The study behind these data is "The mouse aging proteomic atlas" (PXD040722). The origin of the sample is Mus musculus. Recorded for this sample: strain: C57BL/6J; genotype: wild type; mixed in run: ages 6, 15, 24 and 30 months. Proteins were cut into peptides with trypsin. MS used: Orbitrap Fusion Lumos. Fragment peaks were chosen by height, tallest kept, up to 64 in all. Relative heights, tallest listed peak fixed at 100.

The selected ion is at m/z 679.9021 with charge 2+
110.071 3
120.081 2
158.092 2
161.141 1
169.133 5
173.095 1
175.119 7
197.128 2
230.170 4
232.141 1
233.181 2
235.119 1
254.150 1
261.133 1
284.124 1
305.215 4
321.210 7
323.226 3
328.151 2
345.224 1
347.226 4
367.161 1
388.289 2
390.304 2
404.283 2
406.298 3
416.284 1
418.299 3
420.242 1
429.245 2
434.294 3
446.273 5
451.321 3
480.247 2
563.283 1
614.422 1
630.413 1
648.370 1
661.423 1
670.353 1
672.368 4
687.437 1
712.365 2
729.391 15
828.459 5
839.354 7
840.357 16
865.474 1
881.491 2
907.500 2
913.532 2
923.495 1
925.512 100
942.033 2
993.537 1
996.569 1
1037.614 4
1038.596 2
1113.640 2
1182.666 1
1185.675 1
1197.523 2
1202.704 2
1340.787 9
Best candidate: not identified
Neutral mass: 1357.790 Da